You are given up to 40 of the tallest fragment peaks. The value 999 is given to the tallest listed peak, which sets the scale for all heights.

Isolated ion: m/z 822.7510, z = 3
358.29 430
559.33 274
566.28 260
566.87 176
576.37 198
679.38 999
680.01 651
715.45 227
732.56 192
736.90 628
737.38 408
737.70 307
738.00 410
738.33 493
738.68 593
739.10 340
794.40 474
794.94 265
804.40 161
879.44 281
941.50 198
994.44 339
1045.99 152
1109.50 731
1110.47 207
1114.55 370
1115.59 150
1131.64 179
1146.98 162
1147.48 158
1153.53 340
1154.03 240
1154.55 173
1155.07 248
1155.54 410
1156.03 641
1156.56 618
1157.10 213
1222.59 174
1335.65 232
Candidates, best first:
* (tmtpro)-AAETSDDDLIPFGDRPTVSR	0.99
Elemental formula: C99[13C]7H169N27[15N]2O38
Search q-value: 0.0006
Organism: Homo sapiens
Order not shown by the fragments: A2-E3, T4-D6, P11-D14, P16-S19
Assigned peaks: 559.33 y5 | 715.45 y6 | 358.29 y6^2 | 1131.64 y10 | 566.28 y10^2 | 679.38 y12^2 | 736.90 y13^2 | 794.40 y14^2 | 1045.99 y19^2 | 576.37 b3 | 879.44 b6 | 994.44 b7 | 1109.50 b8 | 1222.59 b9 | 1335.65 b10 | 1146.98 b19^2 | 1110.47 b8 M+1

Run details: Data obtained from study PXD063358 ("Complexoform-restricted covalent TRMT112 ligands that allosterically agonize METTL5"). Sample from Homo sapiens. Recorded for this sample: strain: Ramos; material: cells; extract: streptavidin enrichment of probe-labelled proteins (protein-directed ABPP); method: TMT multiplex, MS3, Orbitrap; multiplexed conditions: DMSO or competitors FWG-1A, FWG-1B, FWG-2A, FWG-2B (50 µM, 3 h) followed by alkyne probes FWG-3A, FWG-3B, FWG-4A, FWG-4B (10 µM, 1 h); fraction: 04. Digestion: trypsin. The spectra were recorded with CID fragmentation. MS2 resolution: low (0.5 m/z tolerance).